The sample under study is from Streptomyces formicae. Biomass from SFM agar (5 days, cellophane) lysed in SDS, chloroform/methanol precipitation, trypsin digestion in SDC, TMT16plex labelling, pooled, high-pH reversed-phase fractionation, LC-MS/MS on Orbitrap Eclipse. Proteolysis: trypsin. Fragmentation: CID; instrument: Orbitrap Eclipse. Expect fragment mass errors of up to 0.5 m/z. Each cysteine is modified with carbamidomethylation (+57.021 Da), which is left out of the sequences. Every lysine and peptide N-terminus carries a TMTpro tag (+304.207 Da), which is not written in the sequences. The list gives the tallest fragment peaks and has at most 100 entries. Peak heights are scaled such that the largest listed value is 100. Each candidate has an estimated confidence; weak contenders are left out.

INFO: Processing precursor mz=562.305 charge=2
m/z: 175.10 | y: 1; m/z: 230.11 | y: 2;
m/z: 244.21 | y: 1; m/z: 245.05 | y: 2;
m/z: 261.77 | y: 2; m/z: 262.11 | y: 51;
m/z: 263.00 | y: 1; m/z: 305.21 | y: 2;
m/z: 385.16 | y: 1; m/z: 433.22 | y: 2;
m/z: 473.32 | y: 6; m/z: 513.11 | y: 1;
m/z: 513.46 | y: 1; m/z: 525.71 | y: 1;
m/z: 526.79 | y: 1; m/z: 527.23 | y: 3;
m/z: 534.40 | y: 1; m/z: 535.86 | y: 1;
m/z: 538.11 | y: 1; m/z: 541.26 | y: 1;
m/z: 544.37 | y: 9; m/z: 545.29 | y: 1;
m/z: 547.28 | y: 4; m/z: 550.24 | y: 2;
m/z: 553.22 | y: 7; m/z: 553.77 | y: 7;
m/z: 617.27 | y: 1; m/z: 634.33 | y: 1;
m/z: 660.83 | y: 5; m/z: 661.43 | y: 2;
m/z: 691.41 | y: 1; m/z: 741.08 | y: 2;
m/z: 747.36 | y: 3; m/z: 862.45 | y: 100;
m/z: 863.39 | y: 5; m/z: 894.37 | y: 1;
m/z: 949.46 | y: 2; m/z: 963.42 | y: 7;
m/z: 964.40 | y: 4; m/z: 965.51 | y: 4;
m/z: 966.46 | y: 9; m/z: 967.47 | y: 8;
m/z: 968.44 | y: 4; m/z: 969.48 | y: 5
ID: QNSLDSR
Match confidence: secure
Next best: none close
Modified residues: only the fixed ones | Formula: C39[13C]7H79N13[15N]2O17 | Calculated monoisotopic mass: 1122.5954 Da | Matched intensity: 65% | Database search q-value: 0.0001 | Precursor neutral mass: 1122.595 Da
Interpreted peaks:
  862.45 b5
  262.11 y2
  553.22 p-H2O++
  473.32 y4-NH3
  863.39 b5 iso1
  547.28 b2
  747.36 b4
  433.22 b1
  245.05 y2-NH3
  949.46 b6
  175.10 y1